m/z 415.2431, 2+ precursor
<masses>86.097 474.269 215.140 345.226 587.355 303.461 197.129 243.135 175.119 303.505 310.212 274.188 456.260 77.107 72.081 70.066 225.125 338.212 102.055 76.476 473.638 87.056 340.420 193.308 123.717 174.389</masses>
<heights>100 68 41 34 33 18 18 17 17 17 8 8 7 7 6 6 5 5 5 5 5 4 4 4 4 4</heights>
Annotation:
  175.119 y1
  274.188 y2
  345.226 y3
  474.269 y4
  587.355 y5
  243.135 b2
  456.260 y4-H2O
  225.125 b2-H2O
  338.212 b3-H2O
  102.055 a1
  215.140 a2
  72.081 imm V
  86.097 imm L/I
Top candidate: ELIEAVR
P(correct): 99%
Modified residues: none; Chemical formula: C36H64N10O12; Calculated monoisotopic mass: 828.4705 Da; Backbone bonds with an ion: 5 of 6; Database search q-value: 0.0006; Protein: Activity-regulated cytoskeleton associated protein 1 (Arc1, Q7K1U0); Protein positions: 14-20; Species: Drosophila melanogaster; Residues whose order the peaks leave open: E1-L2

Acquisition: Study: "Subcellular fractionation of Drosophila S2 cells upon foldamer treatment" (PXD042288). The sample analysed here came from Drosophila melanogaster. Sample conditions: material: cultured cells; medium: Schneider's Drosophila medium; time: 48 h. Digestion of the proteins employed trypsin. Spectra were recorded on Q Exactive HF using HCD fragmentation.